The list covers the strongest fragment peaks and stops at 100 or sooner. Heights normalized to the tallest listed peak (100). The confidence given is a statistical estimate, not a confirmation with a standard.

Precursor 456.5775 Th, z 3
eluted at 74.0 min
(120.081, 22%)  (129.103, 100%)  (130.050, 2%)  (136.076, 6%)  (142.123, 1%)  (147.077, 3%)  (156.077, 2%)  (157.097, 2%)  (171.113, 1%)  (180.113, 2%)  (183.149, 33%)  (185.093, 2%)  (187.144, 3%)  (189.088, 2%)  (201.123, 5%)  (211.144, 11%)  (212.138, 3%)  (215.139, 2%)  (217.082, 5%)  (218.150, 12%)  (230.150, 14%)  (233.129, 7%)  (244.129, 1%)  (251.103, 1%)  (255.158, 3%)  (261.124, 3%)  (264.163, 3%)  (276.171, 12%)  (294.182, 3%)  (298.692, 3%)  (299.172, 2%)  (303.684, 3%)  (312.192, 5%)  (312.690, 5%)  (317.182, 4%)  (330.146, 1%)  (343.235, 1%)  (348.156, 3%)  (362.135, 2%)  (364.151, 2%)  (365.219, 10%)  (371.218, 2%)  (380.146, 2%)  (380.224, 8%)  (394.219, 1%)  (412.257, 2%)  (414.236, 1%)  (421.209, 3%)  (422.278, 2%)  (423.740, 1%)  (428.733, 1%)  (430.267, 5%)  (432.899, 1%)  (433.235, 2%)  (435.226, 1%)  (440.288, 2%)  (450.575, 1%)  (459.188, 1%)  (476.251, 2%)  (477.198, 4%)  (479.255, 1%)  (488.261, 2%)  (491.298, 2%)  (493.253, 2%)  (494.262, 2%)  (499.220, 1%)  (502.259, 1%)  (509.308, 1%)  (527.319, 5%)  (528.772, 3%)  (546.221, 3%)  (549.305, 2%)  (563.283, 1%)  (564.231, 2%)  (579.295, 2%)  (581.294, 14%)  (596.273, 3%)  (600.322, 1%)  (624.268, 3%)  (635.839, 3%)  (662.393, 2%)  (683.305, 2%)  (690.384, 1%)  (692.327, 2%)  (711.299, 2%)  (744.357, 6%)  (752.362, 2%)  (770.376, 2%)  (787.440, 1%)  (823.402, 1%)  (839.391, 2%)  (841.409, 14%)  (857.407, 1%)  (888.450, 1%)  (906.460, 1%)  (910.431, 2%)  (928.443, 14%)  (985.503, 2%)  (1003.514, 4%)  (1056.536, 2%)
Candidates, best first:
#1 PLTKSPYSEFKA - secure
Modified residues: none | Matched intensity: 65% | Backbone bonds with an ion: 10 of 11 | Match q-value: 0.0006 | Protein match: Small ribosomal subunit protein uS5 (LOC113507345, A0A7E5WYR8) | Species: Trichoplusia ni | Measured neutral mass: 1366.711 Da | Residues the ladder does not order: K11-A12
Peaks accounted for: 218.150 y2, 365.219 y3, 494.262 y4, 581.294 y5, 744.357 y6, 841.409 y7, 421.209 y7++, 928.443 y8, 1056.536 y9, 528.772 y9++, 579.295 y10++, 635.839 y11++, 211.144 b2, 312.192 b3, 440.288 b4, 527.319 b5, 264.163 b5++, 312.690 b6++, 787.440 b7, 394.219 b7++, 1003.514 b9, 502.259 b9++, 201.123 y2-NH3, 476.251 y4-H2O, 563.283 y5-H2O, 823.402 y7-H2O, 910.431 y8-H2O, 294.182 b3-H2O, 422.278 b4-H2O, 509.308 b5-H2O, 255.158 b5-H2O++, 303.684 b6-H2O++, 428.733 b8-H2O++, 985.503 b9-H2O, 493.253 b9-H2O++, 183.149 a2, 450.575 prec-H2O+++, 157.097 SP-CO internal, 185.093 SP internal, 187.144 LT-CO internal, 189.088 SE-CO internal, 212.138 TK-H2O internal, 215.139 LT internal, 217.082 SE internal, 230.150 TK internal, 233.129 PY-CO internal, 251.103 YS internal, 261.124 PY internal, 276.171 FK internal, 299.172 TKS-H2O internal, 317.182 TKS internal, 330.146 SPY-H2O internal, 343.235 LTK internal, 348.156 SPY internal, 362.135 YSE-H2O internal, 364.151 SEF internal, 380.146 YSE internal, 414.236 TKSP internal, 430.267 LTKS internal, 477.198 PYSE internal, 624.268 PYSEF internal, 752.362 PYSEFK internal, 120.081 imm F, 136.076 imm Y

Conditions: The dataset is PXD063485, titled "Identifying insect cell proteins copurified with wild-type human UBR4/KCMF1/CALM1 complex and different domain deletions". The sample analysed here came from Trichoplusia ni. The digesting enzyme was Asp-N. Setup: Orbitrap Exploris 480, HCD.